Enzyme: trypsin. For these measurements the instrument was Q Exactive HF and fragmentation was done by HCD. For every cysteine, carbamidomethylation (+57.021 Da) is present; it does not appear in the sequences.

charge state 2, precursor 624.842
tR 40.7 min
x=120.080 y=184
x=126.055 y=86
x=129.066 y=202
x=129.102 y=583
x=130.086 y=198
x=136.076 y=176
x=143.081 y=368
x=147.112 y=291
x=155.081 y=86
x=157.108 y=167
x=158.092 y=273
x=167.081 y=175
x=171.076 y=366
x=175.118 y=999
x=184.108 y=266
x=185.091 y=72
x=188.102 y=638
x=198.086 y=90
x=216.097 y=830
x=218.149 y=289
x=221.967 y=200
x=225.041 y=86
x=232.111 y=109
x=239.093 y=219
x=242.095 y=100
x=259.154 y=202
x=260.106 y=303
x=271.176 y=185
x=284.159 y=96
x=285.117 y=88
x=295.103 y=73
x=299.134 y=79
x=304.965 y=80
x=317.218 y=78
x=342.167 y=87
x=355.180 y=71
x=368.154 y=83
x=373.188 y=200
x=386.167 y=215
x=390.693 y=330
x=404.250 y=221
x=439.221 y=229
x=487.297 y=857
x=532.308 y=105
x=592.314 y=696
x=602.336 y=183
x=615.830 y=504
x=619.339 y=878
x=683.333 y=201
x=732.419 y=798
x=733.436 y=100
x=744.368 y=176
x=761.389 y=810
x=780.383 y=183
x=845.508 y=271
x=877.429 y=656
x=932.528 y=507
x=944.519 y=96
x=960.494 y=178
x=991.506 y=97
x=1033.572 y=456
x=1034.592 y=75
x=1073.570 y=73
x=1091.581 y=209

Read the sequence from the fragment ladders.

The neutral mass of the precursor (m/z 624.842, 2+) is 1247.669 Da.

y series (read from the C-terminus; start 19.018, water plus a proton):
y1 147.112: +128.094 = K
y2 218.149: +71.037 = A
y3 317.218: +99.069 = V
y4 404.250: +87.032 = S
y5 532.308: +128.058 = Q
y6 619.339: +87.031 = S
y7 732.419: +113.080 = L/I
y8 845.508: +113.089 = L/I
y9 932.528: +87.020 = S
End of the y ladder to MH+: 316.15 = a gap that could be C(+57.02) + R

Reading, N- to C-terminus: [316.15]SLLSQSVAK (unresolved stretches are given as masses). I and L are not distinguished.

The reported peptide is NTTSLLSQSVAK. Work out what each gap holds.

- NTT: calculated 316.138, observed 316.15
Total: 1247.672 Da calculated, 1247.669 Da from the precursor.

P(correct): 0.99
Peak annotations:
147.11,y1
218.15,y2
317.22,y3
404.25,y4
532.31,y5
619.34,y6
732.42,y7
845.51,y8
932.53,y9
216.10,b2
129.10,y1-H2O
130.09,y1-NH3
198.09,b2-H2O
299.13,b3-H2O
386.17,b4-H2O
188.10,a2
615.83,precursor-H2O++